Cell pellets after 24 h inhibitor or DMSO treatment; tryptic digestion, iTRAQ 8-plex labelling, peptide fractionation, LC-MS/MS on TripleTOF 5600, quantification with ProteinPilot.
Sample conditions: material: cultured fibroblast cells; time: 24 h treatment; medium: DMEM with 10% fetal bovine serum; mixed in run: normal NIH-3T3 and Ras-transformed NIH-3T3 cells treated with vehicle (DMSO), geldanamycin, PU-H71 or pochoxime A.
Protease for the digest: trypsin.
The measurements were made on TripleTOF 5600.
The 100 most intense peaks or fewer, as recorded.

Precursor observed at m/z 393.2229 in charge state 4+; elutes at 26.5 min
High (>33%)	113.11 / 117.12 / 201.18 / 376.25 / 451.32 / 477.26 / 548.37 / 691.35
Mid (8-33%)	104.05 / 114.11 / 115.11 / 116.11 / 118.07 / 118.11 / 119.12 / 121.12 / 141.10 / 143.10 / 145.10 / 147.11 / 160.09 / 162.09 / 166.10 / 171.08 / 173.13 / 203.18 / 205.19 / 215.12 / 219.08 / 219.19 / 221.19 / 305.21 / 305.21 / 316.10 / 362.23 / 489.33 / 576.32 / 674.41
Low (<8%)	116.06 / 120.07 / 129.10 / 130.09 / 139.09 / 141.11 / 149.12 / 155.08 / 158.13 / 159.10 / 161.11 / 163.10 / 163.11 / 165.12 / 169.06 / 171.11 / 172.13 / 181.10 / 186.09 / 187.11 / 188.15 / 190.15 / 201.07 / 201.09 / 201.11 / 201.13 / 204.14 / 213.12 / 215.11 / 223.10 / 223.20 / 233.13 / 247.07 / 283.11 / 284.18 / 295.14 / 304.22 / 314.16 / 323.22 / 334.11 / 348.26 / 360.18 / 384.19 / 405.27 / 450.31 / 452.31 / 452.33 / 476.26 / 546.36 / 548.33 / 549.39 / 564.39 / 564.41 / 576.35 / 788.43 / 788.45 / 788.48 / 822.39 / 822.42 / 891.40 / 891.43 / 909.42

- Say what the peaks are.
  y1 +K[+304.2054]: 451.32
y2 +P: 548.37
b1 +[+304.2054]-G: 362.23
b2 +D: 477.26
b3 +V: 576.32
b4 +D: 691.35
b5 +M: 822.39
b6 +S: 909.42
b6-H2O: 891.43
a3: 548.33
internal-DMS: 334.11
immonium M: 104.05
tag ion: 305.21
reporter ion: 113.11
reporter ion: 114.11
reporter ion: 115.11
reporter ion: 116.11
reporter ion: 117.12
reporter ion: 118.11
reporter ion: 119.12
reporter ion: 121.12

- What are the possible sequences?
  [+304.2054]-GDVDMSLPK[+304.2054]
Confidence: 0.99

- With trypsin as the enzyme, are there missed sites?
  No missed sites.

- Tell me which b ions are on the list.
  b1, b2, b3, b4, b5 and b6.